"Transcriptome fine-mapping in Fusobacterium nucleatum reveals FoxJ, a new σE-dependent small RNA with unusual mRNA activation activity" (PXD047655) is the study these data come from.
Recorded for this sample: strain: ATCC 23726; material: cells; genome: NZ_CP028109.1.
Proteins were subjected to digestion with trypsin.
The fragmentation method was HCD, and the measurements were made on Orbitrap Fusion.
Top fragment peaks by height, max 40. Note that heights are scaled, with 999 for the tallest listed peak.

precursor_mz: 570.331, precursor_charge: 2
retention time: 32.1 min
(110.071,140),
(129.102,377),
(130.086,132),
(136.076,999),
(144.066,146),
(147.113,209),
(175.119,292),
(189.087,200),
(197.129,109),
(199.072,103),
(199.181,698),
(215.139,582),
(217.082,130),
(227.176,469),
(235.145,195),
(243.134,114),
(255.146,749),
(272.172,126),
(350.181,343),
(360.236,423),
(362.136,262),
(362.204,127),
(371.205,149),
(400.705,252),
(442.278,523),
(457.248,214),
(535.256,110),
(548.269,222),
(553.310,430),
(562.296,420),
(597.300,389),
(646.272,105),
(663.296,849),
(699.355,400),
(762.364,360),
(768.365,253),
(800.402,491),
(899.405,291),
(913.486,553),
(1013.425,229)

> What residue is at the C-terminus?
That is arginine (R).

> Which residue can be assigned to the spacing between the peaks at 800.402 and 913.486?
The interval measures 113.084 and matches leucine or isoleucine (L/I), residue mass 113.084.

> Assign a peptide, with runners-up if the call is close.
#1 LILTHSDGKR 0.99

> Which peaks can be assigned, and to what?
{"175.119": "y1", "360.236": "y3", "562.296": "y5", "699.355": "y6", "350.181": "y6^2+", "800.402": "y7", "400.705": "y7^2+", "913.486": "y8", "457.248": "y8^2+", "227.176": "b2", "199.181": "a2", "110.071": "Imm-H"}